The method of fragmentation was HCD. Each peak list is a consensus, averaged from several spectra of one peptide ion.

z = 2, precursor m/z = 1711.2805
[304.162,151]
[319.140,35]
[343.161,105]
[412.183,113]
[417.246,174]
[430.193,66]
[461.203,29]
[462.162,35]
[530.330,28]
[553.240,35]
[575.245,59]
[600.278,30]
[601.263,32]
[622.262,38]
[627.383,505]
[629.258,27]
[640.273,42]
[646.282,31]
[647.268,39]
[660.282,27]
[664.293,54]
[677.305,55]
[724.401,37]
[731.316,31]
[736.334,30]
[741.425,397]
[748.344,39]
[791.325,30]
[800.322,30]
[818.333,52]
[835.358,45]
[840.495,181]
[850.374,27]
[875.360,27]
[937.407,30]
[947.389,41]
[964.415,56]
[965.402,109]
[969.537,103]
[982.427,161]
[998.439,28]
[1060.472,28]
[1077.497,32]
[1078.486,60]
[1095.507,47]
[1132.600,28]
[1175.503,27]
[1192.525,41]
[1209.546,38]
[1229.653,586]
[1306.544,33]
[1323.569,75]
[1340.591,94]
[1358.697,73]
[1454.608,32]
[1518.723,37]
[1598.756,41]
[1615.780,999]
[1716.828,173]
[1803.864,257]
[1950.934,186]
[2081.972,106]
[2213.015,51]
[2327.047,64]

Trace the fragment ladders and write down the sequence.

The neutral mass calculated from the precursor m/z 1711.2805 and charge 2+ is 3420.546 Da.

y fragments, read from the C-terminus, starting with one water and one proton (19.018):
y2 304.162: +285.144 = a gap (could be E + R, or V + W, in either order)
y3 417.246: +113.084 = L/I
y4 530.330: +113.084 = L/I
y5 627.383: +97.053 = P
y6 741.425: +114.042 = N
y7 840.495: +99.070 = V
y8 969.537: +129.042 = E
y9 1132.600: +163.063 = Y
y10 1229.653: +97.053 = P
y11 1358.697: +129.044 = E
y 1518.723: +160.026 = a gap (could be C + G, in either order)
y 1615.780: +97.057 = P
y 1716.828: +101.048 = T
y 1803.864: +87.036 = S
y 1950.934: +147.070 = F
y 2081.972: +131.038 = M
y 2213.015: +131.043 = M
y 2327.047: +114.032 = N
From the last y ion to the intact peptide (MH+): 1094.51 = an unresolved gap

b series (read from the N-terminus; start 1.007, a proton):
b 343.161: +342.154 = an unresolved gap
b 430.193: +87.032 = S
b 664.293: +234.100 = a gap (could be A + Y, or F + S, or H + P, in either order)
b 835.358: +171.065 = a gap (could be G + N, in either order)
b 982.427: +147.069 = F
b 1095.507: +113.080 = L/I
b 1209.546: +114.039 = N
b 1340.591: +131.045 = M

Result: {342.154}S{234.100}{171.065}FLNMMFSTP{160.026}EPYEVNPLL{285.144}, incomplete where a mass is shown. Any L could be I.

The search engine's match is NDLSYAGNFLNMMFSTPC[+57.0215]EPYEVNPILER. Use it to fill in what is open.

342.154 Da is NDL, whose residues add up to 342.154.
234.100 Da is YA, whose residues add up to 234.100.
171.065 Da is GN, whose residues add up to 171.064.
160.026 Da is C[+57.0215], whose residues add up to 160.031.
285.144 Da is ER, whose residues add up to 285.144.
Calculated mass 3420.546 Da; observed 3420.546 Da.

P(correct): 0.99
Peaks accounted for: 304.162 y2, 319.140 internal GNF, 343.161 b3, 412.183 b4-H2O, 417.246 y3, 430.193 b4, 530.330 y4, 575.245 b5-H2O, 627.383 y5, 646.282 b6-H2O, 647.268 b6-NH3, 664.293 b6, 724.401 y6-NH3, 741.425 y6, 818.333 b8-NH3, 835.358 b8, 840.495 y7, 964.415 b9-H2O, 965.402 b9-NH3, 969.537 y8, 982.427 b9, 1077.497 b10-H2O, 1078.486 b10-NH3, 1095.507 b10, 1132.600 y9, 1192.525 b11-NH3, 1209.546 b11, 1229.653 y10, 1323.569 b12-NH3, 1340.591 b12, 1358.697 y11, 1454.608 b13-NH3, 1518.723 y12, 1598.756 y13-NH3, 1615.780 y13, 1716.828 y14, 1803.864 y15, 1950.934 y16, 2081.972 y17, 2213.015 y18, 2327.047 y19